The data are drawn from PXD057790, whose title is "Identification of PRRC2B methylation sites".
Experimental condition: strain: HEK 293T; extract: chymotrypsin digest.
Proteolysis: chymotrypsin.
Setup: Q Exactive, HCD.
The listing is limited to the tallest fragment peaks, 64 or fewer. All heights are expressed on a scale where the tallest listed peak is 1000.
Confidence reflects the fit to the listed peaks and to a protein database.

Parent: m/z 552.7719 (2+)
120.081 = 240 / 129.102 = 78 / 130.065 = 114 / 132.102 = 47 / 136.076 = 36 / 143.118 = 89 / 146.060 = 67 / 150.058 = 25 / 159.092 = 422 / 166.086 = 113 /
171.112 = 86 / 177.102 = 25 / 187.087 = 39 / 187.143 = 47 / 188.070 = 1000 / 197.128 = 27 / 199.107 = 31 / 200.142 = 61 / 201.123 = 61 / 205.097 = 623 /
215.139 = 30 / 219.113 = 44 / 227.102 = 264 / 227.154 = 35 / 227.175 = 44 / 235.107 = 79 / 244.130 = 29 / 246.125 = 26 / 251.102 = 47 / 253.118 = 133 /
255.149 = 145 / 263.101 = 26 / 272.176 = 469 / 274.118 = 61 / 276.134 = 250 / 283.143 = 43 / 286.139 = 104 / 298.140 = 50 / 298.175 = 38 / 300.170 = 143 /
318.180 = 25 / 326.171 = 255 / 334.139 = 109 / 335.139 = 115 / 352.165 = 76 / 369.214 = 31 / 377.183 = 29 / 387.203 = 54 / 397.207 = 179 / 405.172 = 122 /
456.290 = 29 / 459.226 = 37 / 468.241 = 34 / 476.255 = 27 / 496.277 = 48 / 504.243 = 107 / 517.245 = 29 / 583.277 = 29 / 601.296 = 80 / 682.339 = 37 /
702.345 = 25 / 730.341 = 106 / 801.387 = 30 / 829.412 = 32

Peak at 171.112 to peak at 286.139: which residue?
The gap amounts to 115.027; the matching residue is aspartate (D) at residue mass 115.027.

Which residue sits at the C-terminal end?
W = tryptophan.

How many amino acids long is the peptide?
10 amino acid residues.

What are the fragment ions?
205.097 y1 | 276.134 y2 | 171.112 b2 | 286.139 b3 | 504.243 b5 | 601.296 b6 | 730.341 b7 | 829.412 b8 | 187.087 y1-H2O | 801.387 y7-H2O | 143.118 a2 | 702.345 a7 | 298.140 internal APE | 326.171 internal PEV | 334.139 internal ADF | 397.207 internal APEV | 120.081 F immonium | 159.092 W immonium

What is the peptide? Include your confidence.
VADFAPEVAW
P(correct): 99%
Other contenders: none in contention

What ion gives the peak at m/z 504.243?
Assignment for m/z 504.243: b5, i.e. the first 5 residues (VADFA), charge 1+.

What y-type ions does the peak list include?
y1 and y2.

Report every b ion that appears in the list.
b2, b3, b5, b6, b7 and b8.

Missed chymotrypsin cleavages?
1; cleavage was missed after F4.